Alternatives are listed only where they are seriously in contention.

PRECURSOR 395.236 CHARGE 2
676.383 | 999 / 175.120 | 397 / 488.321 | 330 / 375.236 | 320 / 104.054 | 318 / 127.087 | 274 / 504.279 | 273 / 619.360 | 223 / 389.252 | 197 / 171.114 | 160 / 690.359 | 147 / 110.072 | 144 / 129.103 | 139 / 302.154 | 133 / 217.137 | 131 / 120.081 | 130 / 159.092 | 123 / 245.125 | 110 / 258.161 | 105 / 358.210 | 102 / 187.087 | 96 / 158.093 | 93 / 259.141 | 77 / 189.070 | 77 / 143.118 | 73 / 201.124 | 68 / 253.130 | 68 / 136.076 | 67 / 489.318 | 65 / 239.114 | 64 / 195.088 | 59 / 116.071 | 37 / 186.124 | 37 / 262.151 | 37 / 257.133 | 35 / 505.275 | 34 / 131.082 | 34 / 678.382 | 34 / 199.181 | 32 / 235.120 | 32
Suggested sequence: IGMILSR
Confidence: near certain, 98%
Mods: none
Formula: C34H64N10O9S
Calculated monoisotopic mass: 788.4578 Da
Explained intensity: 59%
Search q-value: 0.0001
Order not shown by the fragments: none
Matched peaks: 104.05 = imm(M), 143.12 = a2, 158.09 = y1-NH3, 171.11 = b2, 175.12 = y1, 189.07 = GM internal, 201.12 = LS internal, 245.13 = y2-NH3, 262.15 = y2, 302.15 = b3, 358.21 = y3-NH3, 375.24 = y3, 488.32 = y4, 619.36 = y5, 676.38 = y6

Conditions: Sampled organism(s): Neurospora crassa. Sample details: strain: FGSC 2489; genotype: wild type; medium: Vogel's salts, pre-grown on 2% sucrose; treatment: D-xylose; dose: 2 mM; time: 2 minute. Enzyme used for proteolysis: trypsin. The instrument used was Q Exactive.